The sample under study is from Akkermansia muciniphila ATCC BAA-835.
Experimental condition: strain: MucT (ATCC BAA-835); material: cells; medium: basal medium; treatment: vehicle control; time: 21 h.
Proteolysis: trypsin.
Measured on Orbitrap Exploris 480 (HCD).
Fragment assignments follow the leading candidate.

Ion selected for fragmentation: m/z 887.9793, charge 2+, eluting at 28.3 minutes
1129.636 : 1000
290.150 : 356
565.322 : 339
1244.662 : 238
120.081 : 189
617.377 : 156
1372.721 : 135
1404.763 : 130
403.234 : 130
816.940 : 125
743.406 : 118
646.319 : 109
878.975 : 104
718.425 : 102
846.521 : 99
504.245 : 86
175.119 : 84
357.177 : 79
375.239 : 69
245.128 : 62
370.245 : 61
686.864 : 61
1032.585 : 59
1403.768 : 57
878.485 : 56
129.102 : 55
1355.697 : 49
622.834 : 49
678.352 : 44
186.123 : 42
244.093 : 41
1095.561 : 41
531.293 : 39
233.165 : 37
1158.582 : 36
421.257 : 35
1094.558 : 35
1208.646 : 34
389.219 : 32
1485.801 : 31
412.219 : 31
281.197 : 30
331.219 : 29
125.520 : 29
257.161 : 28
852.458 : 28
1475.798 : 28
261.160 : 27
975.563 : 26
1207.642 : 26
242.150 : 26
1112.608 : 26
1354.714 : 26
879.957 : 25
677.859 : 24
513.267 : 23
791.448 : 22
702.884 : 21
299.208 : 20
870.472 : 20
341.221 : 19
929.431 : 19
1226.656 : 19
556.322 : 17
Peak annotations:
- 175.119: y1
- 421.257: y3
- 617.377: y5
- 718.425: y6
- 846.521: y7
- 975.563: y8
- 1032.585: y9
- 1129.636: y10
- 565.322: y10++
- 1244.662: y11
- 622.834: y11++
- 1372.721: y12
- 686.864: y12++
- 1485.801: y13
- 743.406: y13++
- 816.940: y14++
- 852.458: y15++
- 290.150: b3
- 403.234: b4
- 531.293: b5
- 646.319: b6
- 929.431: b9
- 1158.582: b11
- 677.859: b13++
- 257.161: y2-NH3
- 1112.608: y10-NH3
- 556.322: y10-H2O++
- 1226.656: y11-H2O
- 1355.697: y12-NH3
- 678.352: y12-NH3++
- 375.239: a4
- 878.975: precursor-H2O++
- 233.165: int(FL-CO)
- 242.150: int(LQ)
- 244.093: int(QD)
- 261.160: int(FL)
- 357.177: int(LQD)
- 389.219: int(FLQ)
- 412.219: int(PGEK)
- 504.245: int(FLQD)
- 513.267: int(PGEKT)
- 120.081: immonium F
Putative IDs:
1. AAFLQDPGEKTPVFVR (very strong)
Mods: none | Chemical formula: C82H127N21O23 | Precursor mass error: +1.5 ppm | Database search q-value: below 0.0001 | Protein's organism: Akkermansia muciniphila